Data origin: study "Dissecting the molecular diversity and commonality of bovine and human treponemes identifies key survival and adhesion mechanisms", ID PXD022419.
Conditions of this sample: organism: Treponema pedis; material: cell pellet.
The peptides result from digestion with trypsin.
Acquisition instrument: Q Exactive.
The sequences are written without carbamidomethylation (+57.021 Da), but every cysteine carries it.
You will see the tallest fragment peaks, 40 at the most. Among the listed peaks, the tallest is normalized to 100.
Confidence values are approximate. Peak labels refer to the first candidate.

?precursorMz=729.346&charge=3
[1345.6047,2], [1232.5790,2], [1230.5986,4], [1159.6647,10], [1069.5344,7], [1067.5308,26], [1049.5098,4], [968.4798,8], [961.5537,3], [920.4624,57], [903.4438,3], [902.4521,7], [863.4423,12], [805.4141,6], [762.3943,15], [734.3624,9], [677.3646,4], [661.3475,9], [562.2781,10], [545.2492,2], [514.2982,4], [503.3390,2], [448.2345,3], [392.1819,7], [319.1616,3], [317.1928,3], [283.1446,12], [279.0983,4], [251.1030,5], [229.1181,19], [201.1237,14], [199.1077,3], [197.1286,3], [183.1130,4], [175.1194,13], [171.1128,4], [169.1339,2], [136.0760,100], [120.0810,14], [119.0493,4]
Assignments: 120.0810 [immonium F], 136.0760 [immonium Y], 319.1616 [y3], 734.3624 [b6], 805.4141 [b7], 968.4798 [b8]
Candidate peptides:
#1 RPAFFDAYGDNLDTNAVDGK (toss-up)
Observed mass: 2185.016 Da
Another precursor seems to contribute: LDYFGTTVNMAAR/2 at m/z 729.86, with 175.1194 [y1], 229.1181 [b2], 317.1928 [y3], 392.1819 [b3], 448.2345 [y4], 562.2781 [y5], 661.3475 [y6], 762.3943 [y7], 863.4423 [y8], 920.4624 [y9], 1067.5308 [y10], 1230.5986 [y11]